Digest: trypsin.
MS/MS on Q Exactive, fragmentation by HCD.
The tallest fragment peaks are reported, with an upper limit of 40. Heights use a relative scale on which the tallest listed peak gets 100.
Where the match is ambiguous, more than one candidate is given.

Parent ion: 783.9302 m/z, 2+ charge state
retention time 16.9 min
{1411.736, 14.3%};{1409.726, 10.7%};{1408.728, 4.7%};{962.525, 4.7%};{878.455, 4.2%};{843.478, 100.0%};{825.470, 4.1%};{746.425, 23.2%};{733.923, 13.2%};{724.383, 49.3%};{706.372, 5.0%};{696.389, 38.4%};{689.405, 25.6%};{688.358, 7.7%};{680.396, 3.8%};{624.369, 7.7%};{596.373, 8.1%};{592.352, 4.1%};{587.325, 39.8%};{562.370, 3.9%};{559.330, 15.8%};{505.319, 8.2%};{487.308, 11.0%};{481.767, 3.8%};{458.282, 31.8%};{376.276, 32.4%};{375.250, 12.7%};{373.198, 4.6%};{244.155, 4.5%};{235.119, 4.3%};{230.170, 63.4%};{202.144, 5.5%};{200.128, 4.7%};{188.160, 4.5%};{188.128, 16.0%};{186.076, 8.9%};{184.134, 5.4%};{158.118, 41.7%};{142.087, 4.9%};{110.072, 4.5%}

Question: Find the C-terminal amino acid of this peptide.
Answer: Lysine (K)

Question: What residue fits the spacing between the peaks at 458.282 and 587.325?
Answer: The peaks are 129.043 apart, matching glutamate (E) with residue mass 129.043.

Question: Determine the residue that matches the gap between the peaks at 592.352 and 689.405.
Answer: Gap: 97.053 | Match: proline (P) | Residue mass: 97.053

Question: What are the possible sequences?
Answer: [TMT6plex]-K[Succinyl]EHPGPSEK[TMT6plex] [high]

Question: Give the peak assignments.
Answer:
110.072	Imm-H
230.170	cleaved tag
235.119	int HP
376.276	y1
458.282	b1
481.767	y7-H2O++
487.308	y2-H2O
505.319	y2
559.330	a2
587.325	b2
592.352	y3
689.405	y4
696.389	a3
706.372	b3-H2O
724.383	b3
746.425	y5
825.470	y6-H2O
843.478	y6
878.455	b5
962.525	y7-H2O

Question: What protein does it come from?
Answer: Triadin (Trdn, E9Q9K5), residues 406 to 414.

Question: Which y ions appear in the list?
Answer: y1, y2, y3, y4, y5 and y6.

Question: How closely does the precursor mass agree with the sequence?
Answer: The calculated m/z equals 783.9300; accordingly, the error equals +0.2 ppm.